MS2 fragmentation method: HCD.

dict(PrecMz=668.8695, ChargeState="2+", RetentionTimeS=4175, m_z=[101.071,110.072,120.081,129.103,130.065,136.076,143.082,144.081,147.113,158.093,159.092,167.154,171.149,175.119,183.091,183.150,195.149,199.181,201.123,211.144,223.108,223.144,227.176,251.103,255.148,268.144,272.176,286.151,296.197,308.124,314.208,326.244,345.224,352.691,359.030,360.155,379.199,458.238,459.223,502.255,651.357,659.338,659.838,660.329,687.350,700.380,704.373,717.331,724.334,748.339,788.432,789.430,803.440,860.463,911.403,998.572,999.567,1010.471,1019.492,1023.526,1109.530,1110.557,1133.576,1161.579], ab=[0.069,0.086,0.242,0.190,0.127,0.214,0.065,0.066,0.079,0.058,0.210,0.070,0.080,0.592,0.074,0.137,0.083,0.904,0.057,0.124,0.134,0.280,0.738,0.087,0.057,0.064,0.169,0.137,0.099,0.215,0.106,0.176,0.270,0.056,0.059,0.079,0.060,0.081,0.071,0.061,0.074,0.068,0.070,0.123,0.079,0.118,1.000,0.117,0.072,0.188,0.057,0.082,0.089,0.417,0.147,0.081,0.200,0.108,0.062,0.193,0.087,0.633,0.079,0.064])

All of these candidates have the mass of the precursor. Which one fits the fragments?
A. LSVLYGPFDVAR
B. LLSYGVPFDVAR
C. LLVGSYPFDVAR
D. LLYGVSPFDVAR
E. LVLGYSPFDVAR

Answer: B

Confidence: near certain
Peak identities: 120.081 F immonium, 136.076 Y immonium, 158.093 y1-NH3, 175.119 y1, 199.181 a2, 201.123 int. LS, 223.108 int. SY-CO, 227.176 b2, 251.103 int. SY, 296.197 b3-H2O, 308.124 int. SYG, 314.208 b3, 345.224 y3, 352.691 y6^2, 360.155 int. PFD, 459.223 int. VPFD, 687.350 y6-NH3, 704.373 y6, 803.440 y7, 860.463 y8, 1023.526 y9, 1110.557 y10